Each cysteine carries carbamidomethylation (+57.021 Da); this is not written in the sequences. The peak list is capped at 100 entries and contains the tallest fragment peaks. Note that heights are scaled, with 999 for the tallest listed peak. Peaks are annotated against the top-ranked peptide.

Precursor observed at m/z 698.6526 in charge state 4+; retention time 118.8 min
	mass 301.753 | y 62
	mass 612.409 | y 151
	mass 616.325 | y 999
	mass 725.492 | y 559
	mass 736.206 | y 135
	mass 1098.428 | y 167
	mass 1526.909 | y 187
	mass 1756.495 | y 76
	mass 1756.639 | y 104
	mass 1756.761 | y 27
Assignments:
616.325: y5
612.409: b6
725.492: b7
Top candidate: KASLVLIPNDVDPIELVVFLPALCR
ID confidence: weak
Observed mass: 2790.581 Da

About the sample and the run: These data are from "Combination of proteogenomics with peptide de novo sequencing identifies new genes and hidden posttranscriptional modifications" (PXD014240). Organism(s): Sordaria macrospora. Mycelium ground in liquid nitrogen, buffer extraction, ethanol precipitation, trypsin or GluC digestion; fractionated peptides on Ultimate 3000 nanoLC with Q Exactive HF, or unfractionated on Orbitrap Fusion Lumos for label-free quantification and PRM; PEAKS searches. The sample: strain: R19027 (wild type); genotype: wild type; genome: PRJNA391581; material: mycelium; time: 7 days; medium: BMM liquid medium; method: trypsin digestion, pH 8. Peptides were generated by digestion with trypsin.